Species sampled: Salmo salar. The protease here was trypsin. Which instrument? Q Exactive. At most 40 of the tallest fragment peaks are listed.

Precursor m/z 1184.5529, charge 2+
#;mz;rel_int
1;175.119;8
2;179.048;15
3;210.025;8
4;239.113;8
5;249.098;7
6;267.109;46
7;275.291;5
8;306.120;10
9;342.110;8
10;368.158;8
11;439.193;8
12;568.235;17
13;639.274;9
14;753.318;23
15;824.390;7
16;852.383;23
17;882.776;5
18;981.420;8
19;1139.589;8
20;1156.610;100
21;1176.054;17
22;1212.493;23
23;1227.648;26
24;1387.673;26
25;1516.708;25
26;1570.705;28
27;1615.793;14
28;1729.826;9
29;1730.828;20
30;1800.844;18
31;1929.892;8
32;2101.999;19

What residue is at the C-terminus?
R = arginine.

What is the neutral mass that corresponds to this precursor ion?
Multiplying (m/z − 1.00728) by 2 gives a neutral mass of 2367.091 Da.

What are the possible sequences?
1. HETAEANVEC[+57.0215]APGPLQNEVFR, secure

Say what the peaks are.
y10 1156.610
b2 267.109
y11 1227.648
y12 1387.673
y13 1516.708
b8 852.383
b11 1212.493
b7 753.318
y19 2101.999
y16 1800.844
precursor-NH3²⁺ 1176.054
b5 568.235
y14 1615.793
y15 1729.826
b6 639.274
b9 981.420
b3 368.158
y17 1929.892
y10-NH3 1139.589
y1 175.119
a2 239.113
b4 439.193
a8 824.390
b2-H2O 249.098

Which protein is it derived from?
Kininogen-1 (LOC106613935, A0A1S3T6N2), residues 246 to 266.

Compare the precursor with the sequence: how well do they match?
The theoretical m/z is 1184.5530, which gives an error of 0.0 ppm.

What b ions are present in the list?
b2, b3, b4, b5, b6, b7, b8, b9 and b11.

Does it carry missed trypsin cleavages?
No, none.